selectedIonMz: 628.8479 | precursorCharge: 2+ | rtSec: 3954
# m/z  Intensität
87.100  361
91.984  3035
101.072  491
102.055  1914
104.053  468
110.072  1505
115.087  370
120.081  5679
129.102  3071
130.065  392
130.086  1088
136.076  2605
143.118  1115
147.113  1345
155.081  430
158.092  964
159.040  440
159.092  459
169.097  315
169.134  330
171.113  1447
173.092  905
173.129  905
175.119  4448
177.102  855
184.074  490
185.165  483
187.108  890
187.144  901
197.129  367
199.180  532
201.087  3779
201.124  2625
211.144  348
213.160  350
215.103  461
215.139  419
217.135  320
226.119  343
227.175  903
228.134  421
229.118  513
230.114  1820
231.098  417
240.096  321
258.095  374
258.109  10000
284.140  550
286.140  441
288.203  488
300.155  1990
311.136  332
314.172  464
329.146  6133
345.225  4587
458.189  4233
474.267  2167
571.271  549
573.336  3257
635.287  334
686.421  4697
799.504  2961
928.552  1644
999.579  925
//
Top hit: (carb)-DVAEILVEGLR
Confidence: strong, 85%
Competing matches: anything else, very weak, 15%
PTMs: carbamylation on the N-terminus
Formula: C54H93N15O19
Calculated mass: 1255.6772 Da
Precursor mass error: +3.2 ppm
Share of listed intensity explained: 69%
Protein's organism: Vibrio anguillarum
Observed mass: 1255.681 Da
Residues whose order the peaks leave open: none
Identified fragments:
b2+ 258.109
b3+ 329.146
y6+ 686.421
y3+ 345.225
y1+ 175.119
b4+ 458.189
int AE 201.087
y5+ 573.336
y7+ 799.504
int VE-CO 201.124
y4+ 474.267
int VAE 300.155
immonium E 102.055
a2+ 230.114
y8+ 928.552
int VA 171.113
int VA-CO 143.118
y1-NH3+ 158.092
y9+ 999.579
int AE-CO 173.092
int IL 227.175
b5+ 571.271
int IL-CO 199.180
int VE 229.118
y2+ 288.203
int LV-CO 185.165
int AEI 314.172
int VEG 286.140
b1+ 159.040
int LV 213.160
b3-H2O+ 311.136
b2-H2O+ 240.096

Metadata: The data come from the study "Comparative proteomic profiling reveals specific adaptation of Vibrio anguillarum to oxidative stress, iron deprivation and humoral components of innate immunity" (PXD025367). The sample derives from Vibrio anguillarum. Proteolytic enzyme: trypsin. Setup: Q Exactive, HCD.